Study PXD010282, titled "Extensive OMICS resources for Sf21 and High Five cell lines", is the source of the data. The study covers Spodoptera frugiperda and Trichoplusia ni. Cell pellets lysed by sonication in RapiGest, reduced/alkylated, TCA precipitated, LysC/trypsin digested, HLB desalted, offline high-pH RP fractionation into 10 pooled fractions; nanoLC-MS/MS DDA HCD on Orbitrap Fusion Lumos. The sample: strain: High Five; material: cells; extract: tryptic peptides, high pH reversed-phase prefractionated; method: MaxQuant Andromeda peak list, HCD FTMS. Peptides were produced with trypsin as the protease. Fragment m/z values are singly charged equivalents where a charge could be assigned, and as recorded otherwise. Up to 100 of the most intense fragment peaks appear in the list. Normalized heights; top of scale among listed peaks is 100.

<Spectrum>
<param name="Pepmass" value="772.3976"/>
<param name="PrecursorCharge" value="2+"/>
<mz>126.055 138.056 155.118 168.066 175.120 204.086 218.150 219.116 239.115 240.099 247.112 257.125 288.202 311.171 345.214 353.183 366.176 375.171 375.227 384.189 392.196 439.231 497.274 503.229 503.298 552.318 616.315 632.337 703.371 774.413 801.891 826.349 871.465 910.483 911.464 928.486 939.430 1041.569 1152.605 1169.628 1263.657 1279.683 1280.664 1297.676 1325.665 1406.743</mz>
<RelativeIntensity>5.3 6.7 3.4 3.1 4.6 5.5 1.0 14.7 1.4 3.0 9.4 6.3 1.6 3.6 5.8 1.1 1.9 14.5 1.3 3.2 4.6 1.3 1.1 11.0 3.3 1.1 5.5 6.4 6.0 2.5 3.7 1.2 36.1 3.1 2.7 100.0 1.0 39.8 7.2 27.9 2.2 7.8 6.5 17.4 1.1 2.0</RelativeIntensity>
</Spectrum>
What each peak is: 928.49: y_9, 1041.57: y_10, 871.47: y_8, 1169.63: y_11, 1297.68: y_12, 219.12: a_2, 375.17: b_3, 503.23: b_4, 247.11: b_2, 1279.68: y_12-H2O, 1152.61: y_11-NH3, 1280.66: y_12-NH3, 632.34: y_5, 257.13: internal QQ, 703.37: y_6, 616.32: b_5, 175.12: y_1, 311.17: b_3-CH4SO, 503.30: y_4, 910.48: y_9-H2O, 911.46: y_9-NH3, 774.41: y_7, 288.20: y_2, 439.23: b_4-CH4SO, 552.32: b_5-CH4SO
Sequences that fit:
  M[Oxidation]VQQLGPAAEQSLR, very high, 99%
Mods: oxidation on M1; Elemental formula: C64H110N20O22S; Calculated monoisotopic mass: 1542.7824 Da; Mass error: -1.2 ppm; Bonds covered: 11 of 13; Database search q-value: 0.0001; Residues the ladder does not order: M1-V2, Q11-S12